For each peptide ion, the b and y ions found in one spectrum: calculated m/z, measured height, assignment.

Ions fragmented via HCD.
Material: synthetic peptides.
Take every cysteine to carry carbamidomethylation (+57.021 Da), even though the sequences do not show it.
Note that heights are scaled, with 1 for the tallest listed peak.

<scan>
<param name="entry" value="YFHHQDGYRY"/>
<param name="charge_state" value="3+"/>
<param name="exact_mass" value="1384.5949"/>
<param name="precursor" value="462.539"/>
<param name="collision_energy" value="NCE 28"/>
<Mz>182.081 251.126 279.637 293.132 311.139 337.151 338.182 357.161 401.180 414.675 443.186 448.198 469.709 501.246 524.717 538.239 558.267 585.257 602.768 611.773 673.294 713.315 801.353 828.342 885.364 938.411</Mz>
<abundance>0.022 0.002 0.015 0.034 0.069 0.005 0.048 0.043 0.030 0.093 0.027 0.123 0.453 0.038 0.003 1.000 0.237 0.047 0.025 0.471 0.124 0.002 0.141 0.002 0.003 0.143</abundance>
<label>"y1" "y3^2" "y4^2" "b4^2" "b2" "y5^2" "y2" "b5^2" "y6^2" "b6^2" "b7^2" "b3" "y7^2" "y3" "b8^2" "y8^2" "y4" "b4" "b9^2" "y9^2" "y5" "b5" "y6" "b6" "b7" "y7"</label>
</scan>

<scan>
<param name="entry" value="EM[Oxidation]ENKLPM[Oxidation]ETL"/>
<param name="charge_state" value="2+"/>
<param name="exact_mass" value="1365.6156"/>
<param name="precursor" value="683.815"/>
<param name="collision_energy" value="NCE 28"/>
<Mz>132.102 233.150 277.085 362.192 406.128 429.705 503.223 509.228 520.171 567.744 606.280 618.268 619.294 648.266 719.364 761.350 847.459 858.403 961.502 1005.438 1090.545 1134.481</Mz>
<abundance>0.197 0.507 0.278 0.034 0.068 0.012 0.028 0.061 0.040 0.040 1.000 0.041 0.010 0.076 0.110 0.378 0.072 0.048 0.087 0.055 0.127 0.056</abundance>
<label>"y1" "y2" "b2" "y3" "b3" "b7^2" "b8^2" "y4" "b4" "b9^2" "y5" "b10^2" "y10^2" "b5" "y6" "b6" "y7" "b7" "y8" "b8" "y9" "b9"</label>
</scan>

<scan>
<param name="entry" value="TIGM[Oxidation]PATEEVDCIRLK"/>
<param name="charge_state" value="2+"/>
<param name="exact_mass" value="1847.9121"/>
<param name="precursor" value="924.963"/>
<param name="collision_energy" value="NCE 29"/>
<Mz>215.139 272.160 416.298 419.196 689.413 715.869 804.440 817.897 1032.551 1161.593 1262.641 1430.731 1634.788</Mz>
<abundance>0.137 0.506 0.167 0.326 0.232 0.575 0.193 0.231 0.154 0.186 0.267 1.000 0.091</abundance>
<label>"b2" "b3" "y3" "b4" "y5" "y12^2" "y6" "y14^2" "y8" "y9" "y10" "y12" "y14"</label>
</scan>

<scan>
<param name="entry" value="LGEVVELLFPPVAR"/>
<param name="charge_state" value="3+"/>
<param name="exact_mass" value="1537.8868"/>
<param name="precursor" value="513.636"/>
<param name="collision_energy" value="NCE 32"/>
<Mz>175.119 221.642 270.169 300.155 343.703 345.224 399.224 442.277 539.330 627.335 686.398 740.419 799.482 853.503 912.567</Mz>
<abundance>0.142 0.079 0.426 0.124 0.068 0.040 0.064 0.443 1.000 0.141 0.360 0.207 0.062 0.045 0.048</abundance>
<label>"y1" "y4^2" "y5^2" "b3" "y6^2" "y3" "b4" "y4" "y5" "b6" "y6" "b7" "y7" "b8" "y8"</label>
</scan>

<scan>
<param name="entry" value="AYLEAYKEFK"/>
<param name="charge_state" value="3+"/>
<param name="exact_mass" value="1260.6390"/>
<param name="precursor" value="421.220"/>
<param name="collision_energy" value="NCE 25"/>
<Mz>147.113 235.108 294.181 348.192 357.695 393.213 423.224 457.735 477.234 514.277 548.271 551.319 595.808 714.382 785.419 914.462 1027.546</Mz>
<abundance>0.047 0.142 0.165 0.008 0.010 0.087 0.030 0.154 0.020 1.000 0.003 0.050 0.349 0.100 0.358 0.224 0.023</abundance>
<label>"y1" "b2" "y2" "b3" "y5^2" "y6^2" "y3" "y7^2" "b4" "y8^2" "b5" "y4" "y9^2" "y5" "y6" "y7" "y8"</label>
</scan>

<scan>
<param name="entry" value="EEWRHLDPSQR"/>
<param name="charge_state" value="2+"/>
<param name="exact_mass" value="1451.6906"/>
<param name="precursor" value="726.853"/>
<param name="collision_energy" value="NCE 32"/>
<Mz>175.119 303.178 426.720 487.262 504.770 575.767 597.810 601.273 602.289 662.331 715.373 738.332 851.416 852.432 966.443 1278.586</Mz>
<abundance>0.061 0.006 0.005 1.000 0.006 0.006 0.137 0.038 0.019 0.033 0.014 0.006 0.014 0.042 0.680 0.009</abundance>
<label>"y1" "y2" "y7^2" "y4" "y8^2" "b9^2" "y9^2" "b4" "y5" "y10^2" "y6" "b5" "b6" "y7" "b7" "b10"</label>
</scan>

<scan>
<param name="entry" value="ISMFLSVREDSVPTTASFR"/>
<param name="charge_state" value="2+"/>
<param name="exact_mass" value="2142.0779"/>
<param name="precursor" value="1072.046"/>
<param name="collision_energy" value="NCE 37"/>
<Mz>175.119 201.123 332.164 479.232 682.352 779.405 878.473 934.518 965.505 1080.532 1178.587 1209.575 1265.620 1364.688 1365.676</Mz>
<abundance>1.000 0.315 0.119 0.246 0.139 0.781 0.254 0.160 1.000 0.187 0.739 0.298 0.337 0.344 0.143</abundance>
<label>"y1" "b2" "b3" "b4" "y6" "y7" "y8" "b8" "y9" "y10" "b10" "y11" "b11" "b12" "y12"</label>
</scan>

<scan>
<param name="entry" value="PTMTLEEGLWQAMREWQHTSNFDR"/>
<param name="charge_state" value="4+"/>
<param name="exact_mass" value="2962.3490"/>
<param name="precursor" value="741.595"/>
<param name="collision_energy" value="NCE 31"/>
<Mz>175.119 199.108 219.111 330.148 431.196 438.702 544.280 551.257 595.771 602.609 638.289 664.636 673.323 702.331 721.338 738.342 739.337 764.352 802.365 803.863 807.366 839.381 845.061 859.387 876.396 878.743 903.410 922.423 956.106 972.471 996.450 1004.454 1044.488 1052.992 1081.503 1146.024 1210.545 1267.088 1317.611 1319.576</Mz>
<abundance>0.875 1.000 0.064 0.166 0.261 0.218 0.124 0.129 0.054 0.038 0.539 0.223 0.091 0.065 0.182 0.143 0.694 0.206 0.267 0.173 0.257 0.662 0.247 0.200 0.361 0.244 0.815 0.196 0.069 0.111 0.922 0.094 0.047 0.165 0.627 0.602 0.610 0.295 0.220 0.067</abundance>
<label>"y1" "b2" "y3^2" "b3" "b4" "y7^2" "b5" "y4" "y9^2" "y14^3" "y5" "y15^3" "b6" "y16^3" "y17^3" "y11^2" "y6" "y18^3" "b7" "y12^2" "y19^3" "y13^2" "y20^3" "b8" "y7" "y21^3" "y14^2" "y22^3" "y23^3" "b9" "y15^2" "y8" "b17^2" "y16^2" "y17^2" "y18^2" "y19^2" "y20^2" "y21^2" "y10"</label>
</scan>

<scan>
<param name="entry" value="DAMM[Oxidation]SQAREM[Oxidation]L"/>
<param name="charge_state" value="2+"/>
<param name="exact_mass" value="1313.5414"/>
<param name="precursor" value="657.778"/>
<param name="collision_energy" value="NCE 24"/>
<Mz>132.102 187.071 279.137 318.112 408.180 465.147 499.226 518.713 552.179 564.281 564.746 592.231 600.265 635.318 680.238 751.275 763.377 850.409 907.376 997.444 1036.419 1128.485 1183.454</Mz>
<abundance>0.036 0.099 0.187 0.198 0.099 0.319 0.198 0.193 0.166 0.417 0.844 0.514 0.083 0.658 0.126 0.178 0.371 1.000 0.223 0.204 0.182 0.071 0.031</abundance>
<label>"y1" "b2" "y2" "b3" "y3" "b4" "y8^2" "b9^2" "b5" "y4" "y9^2" "b10^2" "y10^2" "y5" "b6" "b7" "y6" "y7" "b8" "y8" "b9" "y9" "b10"</label>
</scan>

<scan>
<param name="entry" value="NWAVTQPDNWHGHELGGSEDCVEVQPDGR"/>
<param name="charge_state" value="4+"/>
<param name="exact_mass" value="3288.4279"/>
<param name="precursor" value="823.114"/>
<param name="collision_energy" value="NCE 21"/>
<Mz>175.119 222.614 232.140 286.643 301.130 336.177 347.167 372.167 400.698 444.220 450.233 471.235 530.248 572.279 572.283 671.347 700.341 744.323 793.345 797.666 800.390 830.689 831.688 864.039 873.703 899.458 906.725 906.726 912.421 940.407 949.412 973.430 997.109 1058.467 1059.489 1115.980 1174.516 1189.514 1195.996 1245.530 1247.028 1295.554 1310.051 1359.583 1359.586 1423.615</Mz>
<abundance>0.019 0.165 0.143 0.037 0.548 0.070 0.061 0.362 0.051 1.000 0.039 0.188 0.048 0.513 0.513 0.449 0.083 0.045 0.018 0.081 0.634 0.063 0.028 0.098 0.273 0.132 0.099 0.099 0.025 0.140 0.057 0.126 0.331 0.030 0.059 0.048 0.044 0.058 0.138 0.122 0.030 0.051 0.133 0.071 0.071 0.028</abundance>
<label>"y1" "y4^2" "y2" "y5^2" "b2" "y6^2" "y3" "b3" "y7^2" "y4" "y8^2" "b4" "y9^2" "y5" "b5" "y6" "b6" "b20^3" "y21^3" "b21^3" "y7" "b22^3" "y22^3" "y23^3" "b23^3" "y8" "y24^3" "b24^3" "b8" "y25^3" "b25^3" "y26^3" "y27^3" "b19^2" "y9" "b20^2" "y10" "y21^2" "b21^2" "b22^2" "y22^2" "y23^2" "b23^2" "y24^2" "b24^2" "b25^2"</label>
</scan>